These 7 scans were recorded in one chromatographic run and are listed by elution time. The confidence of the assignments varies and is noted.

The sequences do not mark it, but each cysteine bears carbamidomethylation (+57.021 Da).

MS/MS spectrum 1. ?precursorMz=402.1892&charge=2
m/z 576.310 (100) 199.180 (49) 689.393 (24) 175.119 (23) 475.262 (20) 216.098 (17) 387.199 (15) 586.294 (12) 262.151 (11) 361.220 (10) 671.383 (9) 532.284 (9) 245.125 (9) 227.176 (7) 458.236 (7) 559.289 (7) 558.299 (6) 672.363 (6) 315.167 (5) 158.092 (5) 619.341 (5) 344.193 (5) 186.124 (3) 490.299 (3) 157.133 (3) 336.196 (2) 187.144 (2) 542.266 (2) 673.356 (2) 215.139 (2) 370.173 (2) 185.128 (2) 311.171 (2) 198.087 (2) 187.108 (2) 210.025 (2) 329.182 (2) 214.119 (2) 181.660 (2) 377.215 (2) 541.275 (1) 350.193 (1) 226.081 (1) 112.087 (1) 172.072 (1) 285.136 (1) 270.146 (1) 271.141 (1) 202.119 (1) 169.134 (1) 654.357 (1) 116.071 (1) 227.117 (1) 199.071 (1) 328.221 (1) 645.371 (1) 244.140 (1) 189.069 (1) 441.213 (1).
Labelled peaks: 175.119 y1 +R, 387.199 y3 +PD, 189.069 b2 +MG, 158.092 y1-NH3, 370.173 y3-NH3, 112.087 immonium R-NH3
Sequence: MGLDPDR, 0.80

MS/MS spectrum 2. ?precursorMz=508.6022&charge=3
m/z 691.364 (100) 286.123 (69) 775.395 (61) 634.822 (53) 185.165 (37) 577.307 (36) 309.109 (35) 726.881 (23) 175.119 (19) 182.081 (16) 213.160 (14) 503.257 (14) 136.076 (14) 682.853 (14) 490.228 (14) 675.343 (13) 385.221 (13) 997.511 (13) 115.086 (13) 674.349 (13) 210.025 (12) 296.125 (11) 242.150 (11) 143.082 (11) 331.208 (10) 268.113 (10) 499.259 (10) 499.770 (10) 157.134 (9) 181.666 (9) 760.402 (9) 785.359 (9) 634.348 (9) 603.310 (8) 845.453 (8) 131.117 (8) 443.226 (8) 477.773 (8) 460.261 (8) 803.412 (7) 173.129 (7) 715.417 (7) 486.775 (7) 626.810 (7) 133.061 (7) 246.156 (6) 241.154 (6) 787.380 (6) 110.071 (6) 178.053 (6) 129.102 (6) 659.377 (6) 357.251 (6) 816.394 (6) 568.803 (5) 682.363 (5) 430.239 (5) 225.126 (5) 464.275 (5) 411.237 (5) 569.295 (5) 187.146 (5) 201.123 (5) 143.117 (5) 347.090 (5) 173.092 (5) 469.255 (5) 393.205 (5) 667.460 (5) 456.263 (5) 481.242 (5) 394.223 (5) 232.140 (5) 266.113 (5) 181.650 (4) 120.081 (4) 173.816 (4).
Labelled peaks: 175.119 y1 +R, 232.140 y2 +G, 331.208 y3 +V, 675.343 y6 +TNE, 803.412 y7 +Q, 997.511 y9 +PP, 499.259 y9^2, 577.307 y10^2 +R, 634.822 y11^2 +D, 691.364 y12^2 +L, 726.881 y13^2 +A, 143.082 b2 +AA, 443.226 y4-NH3, 393.205 y7-H2O^2, 568.803 y10-NH3^2, 682.363 y12-H2O^2, 682.853 y12-NH3^2, 115.086 a2, 385.221 int. LDR
Sequence: AALDRPPQTNEVGR, 0.99
Chemical formula: C63H106N22O22
Probable second peptide in the scan: LQTALEEGR, charge 2, m/z 508.77; its peaks: 242.150 b2, 490.228 y4, 603.310 y5, 674.349 y6, 775.395 y7

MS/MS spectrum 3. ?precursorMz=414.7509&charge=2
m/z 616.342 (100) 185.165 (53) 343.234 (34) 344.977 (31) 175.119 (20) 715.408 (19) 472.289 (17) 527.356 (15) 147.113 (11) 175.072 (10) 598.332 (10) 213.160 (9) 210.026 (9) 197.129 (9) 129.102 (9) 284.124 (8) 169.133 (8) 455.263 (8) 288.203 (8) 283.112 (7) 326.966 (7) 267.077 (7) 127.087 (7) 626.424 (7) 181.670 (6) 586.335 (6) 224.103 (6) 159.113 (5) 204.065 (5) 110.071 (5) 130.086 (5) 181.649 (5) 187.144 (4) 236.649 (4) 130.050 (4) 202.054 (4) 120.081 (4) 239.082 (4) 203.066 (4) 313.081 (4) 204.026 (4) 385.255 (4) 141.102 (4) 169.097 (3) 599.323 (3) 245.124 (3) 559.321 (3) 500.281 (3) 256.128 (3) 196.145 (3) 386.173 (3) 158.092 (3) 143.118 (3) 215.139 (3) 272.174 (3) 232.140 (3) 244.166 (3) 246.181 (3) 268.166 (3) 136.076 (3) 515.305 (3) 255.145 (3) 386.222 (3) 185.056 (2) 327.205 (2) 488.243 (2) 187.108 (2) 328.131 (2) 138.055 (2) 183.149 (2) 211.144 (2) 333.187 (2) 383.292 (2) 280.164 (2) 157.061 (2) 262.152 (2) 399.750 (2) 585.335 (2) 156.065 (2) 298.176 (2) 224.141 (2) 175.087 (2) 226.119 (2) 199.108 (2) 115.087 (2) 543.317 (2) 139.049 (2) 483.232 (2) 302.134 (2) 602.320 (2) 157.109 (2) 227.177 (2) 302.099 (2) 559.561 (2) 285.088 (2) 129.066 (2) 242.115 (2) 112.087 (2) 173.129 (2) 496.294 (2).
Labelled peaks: 175.119 y1 +R, 262.152 y2 +S, 472.289 y4 +PL, 236.649 y4^2, 559.321 y5 +S, 280.164 y5^2, 616.342 y6 +G, 715.408 y7 +V, 213.160 b2 +LV, 157.109 y1-H2O, 158.092 y1-NH3, 245.124 y2-NH3, 455.263 y4-NH3, 598.332 y6-H2O, 185.165 a2, 183.149 int. PL-CO, 211.144 int. PL, 224.103 int. GSP-H2O, 242.115 int. GSP, 298.176 int. SPL, 112.087 immonium R-NH3
Sequence: LVGSPLSR, 0.99
Chemical formula: C36H65N11O11

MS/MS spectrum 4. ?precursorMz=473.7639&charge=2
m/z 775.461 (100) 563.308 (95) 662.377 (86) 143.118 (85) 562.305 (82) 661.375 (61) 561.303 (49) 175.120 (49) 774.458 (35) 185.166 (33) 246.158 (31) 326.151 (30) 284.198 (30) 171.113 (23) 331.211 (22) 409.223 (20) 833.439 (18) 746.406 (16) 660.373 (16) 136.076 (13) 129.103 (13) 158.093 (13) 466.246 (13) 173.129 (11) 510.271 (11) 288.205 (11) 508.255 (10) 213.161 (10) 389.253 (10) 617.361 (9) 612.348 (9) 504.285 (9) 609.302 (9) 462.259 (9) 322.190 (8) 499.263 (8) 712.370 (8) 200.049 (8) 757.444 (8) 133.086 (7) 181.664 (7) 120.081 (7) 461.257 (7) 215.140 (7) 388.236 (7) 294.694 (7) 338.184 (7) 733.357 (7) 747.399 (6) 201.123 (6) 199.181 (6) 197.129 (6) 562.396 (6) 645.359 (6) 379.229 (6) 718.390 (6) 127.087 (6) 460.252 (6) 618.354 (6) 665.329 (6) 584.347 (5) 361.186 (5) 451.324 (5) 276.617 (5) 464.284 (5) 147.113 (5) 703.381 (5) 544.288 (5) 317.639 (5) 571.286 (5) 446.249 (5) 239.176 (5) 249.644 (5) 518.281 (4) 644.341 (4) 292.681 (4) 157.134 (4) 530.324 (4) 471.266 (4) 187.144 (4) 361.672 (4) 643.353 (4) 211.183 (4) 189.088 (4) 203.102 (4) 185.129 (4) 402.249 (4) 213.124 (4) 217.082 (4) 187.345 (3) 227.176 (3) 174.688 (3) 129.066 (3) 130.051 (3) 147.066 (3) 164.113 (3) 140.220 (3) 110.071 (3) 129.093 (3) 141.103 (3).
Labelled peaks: 175.120 y1 +R, 288.205 y2 +L, 389.253 y3 +T, 504.285 y4 +D, 617.361 y5 +L, 746.406 y6 +E, 833.439 y7 +S, 201.123 b2 +LS, 158.093 y1-NH3, 173.129 a2
Sequence: LSELDTLR, 0.90
Chemical formula: C40H71N11O15
Probable second peptide in the scan: GILVTEGVR, charge 2, m/z 472.28; its peaks: 171.113 b2, 284.198 b3, 331.211 y3, 460.252 y4, 561.303 y5, 660.373 y6

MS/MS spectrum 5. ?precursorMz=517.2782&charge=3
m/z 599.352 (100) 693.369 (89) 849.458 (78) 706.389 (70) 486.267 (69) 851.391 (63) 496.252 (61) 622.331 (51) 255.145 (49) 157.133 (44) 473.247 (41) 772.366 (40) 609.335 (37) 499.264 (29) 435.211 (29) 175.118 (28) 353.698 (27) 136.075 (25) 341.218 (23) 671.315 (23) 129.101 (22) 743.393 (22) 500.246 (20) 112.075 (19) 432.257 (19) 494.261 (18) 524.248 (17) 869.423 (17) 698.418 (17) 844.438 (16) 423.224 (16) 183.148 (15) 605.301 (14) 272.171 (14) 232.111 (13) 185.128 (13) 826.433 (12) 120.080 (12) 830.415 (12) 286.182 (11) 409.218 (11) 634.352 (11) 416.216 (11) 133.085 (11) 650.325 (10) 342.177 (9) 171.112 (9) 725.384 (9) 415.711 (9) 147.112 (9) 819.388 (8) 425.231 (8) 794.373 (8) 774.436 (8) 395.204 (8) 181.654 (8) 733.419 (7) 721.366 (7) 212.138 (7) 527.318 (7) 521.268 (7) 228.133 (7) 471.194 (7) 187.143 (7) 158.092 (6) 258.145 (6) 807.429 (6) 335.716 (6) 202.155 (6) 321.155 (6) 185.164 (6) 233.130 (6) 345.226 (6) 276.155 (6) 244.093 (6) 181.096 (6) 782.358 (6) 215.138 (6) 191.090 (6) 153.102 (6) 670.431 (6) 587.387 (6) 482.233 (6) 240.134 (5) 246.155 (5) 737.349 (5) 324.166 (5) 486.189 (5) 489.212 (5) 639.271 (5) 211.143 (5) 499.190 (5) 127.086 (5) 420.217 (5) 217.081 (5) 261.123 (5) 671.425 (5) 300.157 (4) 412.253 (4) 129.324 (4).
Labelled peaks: 175.118 y1 +R, 409.218 y3 +AY, 496.252 y4 +S, 609.335 y5 +L, 706.389 y6 +P, 353.698 y6^2, 807.429 y7 +T, 527.318 b5, 743.393 b7 +SE, 844.438 b8 +T, 158.092 y1-NH3, 321.155 y2-NH3, 211.143 b2-NH3, 725.384 b7-H2O, 826.433 b8-H2O, 300.157 int. LAD, 136.075 immonium Y
Sequence: KVLADSETPLSAYR, 0.99
Chemical formula: C68H112N18O23
Probable second peptide in the scan: LRTDLVGGDQAFEK, charge 3, m/z 516.94; its peaks: 147.112 y1, 276.155 y2, 423.224 y3, 486.267 b4, 494.261 y4, 599.352 b5, 698.418 b6, 737.349 y6, 794.373 y7, 851.391 y8

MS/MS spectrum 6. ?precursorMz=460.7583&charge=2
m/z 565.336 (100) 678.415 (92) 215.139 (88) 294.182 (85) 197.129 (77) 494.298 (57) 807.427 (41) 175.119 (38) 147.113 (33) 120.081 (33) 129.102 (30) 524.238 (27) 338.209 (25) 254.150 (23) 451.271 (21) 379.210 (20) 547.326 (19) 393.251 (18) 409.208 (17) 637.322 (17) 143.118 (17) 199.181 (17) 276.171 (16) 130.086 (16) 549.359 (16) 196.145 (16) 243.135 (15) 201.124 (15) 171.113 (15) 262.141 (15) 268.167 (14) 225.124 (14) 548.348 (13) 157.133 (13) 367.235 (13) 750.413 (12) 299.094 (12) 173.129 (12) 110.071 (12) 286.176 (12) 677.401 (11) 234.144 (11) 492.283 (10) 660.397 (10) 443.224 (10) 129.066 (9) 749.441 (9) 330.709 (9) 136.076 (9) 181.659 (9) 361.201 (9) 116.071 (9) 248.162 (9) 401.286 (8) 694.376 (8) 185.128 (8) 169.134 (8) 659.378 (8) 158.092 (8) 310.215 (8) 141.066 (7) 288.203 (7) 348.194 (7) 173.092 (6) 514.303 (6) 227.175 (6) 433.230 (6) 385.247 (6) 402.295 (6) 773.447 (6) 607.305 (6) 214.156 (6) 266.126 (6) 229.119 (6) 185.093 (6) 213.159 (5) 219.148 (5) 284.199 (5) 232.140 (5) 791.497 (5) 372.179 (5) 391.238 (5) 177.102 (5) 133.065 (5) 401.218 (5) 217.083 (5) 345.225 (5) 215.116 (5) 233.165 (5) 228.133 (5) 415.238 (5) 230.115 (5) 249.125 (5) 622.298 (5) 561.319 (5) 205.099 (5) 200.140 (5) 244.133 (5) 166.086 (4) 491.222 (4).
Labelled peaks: 147.113 y1 +K, 262.141 y2 +D, 409.208 y3 +F, 524.238 y4 +D, 637.322 y5 +I, 750.413 y6 +L, 807.427 y7 +G, 171.113 b2 +LG, 284.199 b3 +L, 659.378 b6 +IDF, 129.102 y1-H2O, 130.086 y1-NH3, 244.133 y2-H2O, 494.298 b5-H2O, 143.118 a2, 120.081 immonium F
Sequence: LGLIDFDK, 0.99
Chemical formula: C43H69N9O13

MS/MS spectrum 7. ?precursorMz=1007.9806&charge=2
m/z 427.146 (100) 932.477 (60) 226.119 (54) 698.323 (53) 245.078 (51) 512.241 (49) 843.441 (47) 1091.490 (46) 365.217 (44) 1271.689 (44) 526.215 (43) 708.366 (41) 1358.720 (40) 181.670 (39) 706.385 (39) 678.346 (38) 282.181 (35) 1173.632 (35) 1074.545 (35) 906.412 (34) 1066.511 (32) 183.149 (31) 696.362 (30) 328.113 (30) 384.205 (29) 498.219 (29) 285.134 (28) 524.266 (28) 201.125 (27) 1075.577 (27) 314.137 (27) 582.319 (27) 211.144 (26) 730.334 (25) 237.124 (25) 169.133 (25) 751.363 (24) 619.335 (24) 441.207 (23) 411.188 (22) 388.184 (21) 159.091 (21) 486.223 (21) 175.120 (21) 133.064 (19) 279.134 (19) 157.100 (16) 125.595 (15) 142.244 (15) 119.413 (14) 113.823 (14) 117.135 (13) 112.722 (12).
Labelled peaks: 706.385 y7, 843.441 y8 +H, 1271.689 y12, 1358.720 y13 +S, 427.146 b4, 526.215 b5 +V, 906.412 b17^2, 498.219 a5
Sequence: (-17.03)-QADEVMSDSLLHLFNAGGK, 0.90
Chemical formula: C87H135N23O30S

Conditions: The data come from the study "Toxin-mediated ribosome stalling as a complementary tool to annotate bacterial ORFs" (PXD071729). Sample from Mycobacterium tuberculosis H37Rv. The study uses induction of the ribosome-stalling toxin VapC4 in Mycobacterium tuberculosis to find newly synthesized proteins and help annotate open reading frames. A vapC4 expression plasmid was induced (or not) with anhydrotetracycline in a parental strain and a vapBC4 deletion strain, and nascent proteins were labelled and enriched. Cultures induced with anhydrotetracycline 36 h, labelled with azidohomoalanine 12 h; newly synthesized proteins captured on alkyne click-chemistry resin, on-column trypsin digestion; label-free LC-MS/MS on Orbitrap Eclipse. Digest: trypsin. These spectra were measured on Orbitrap Eclipse.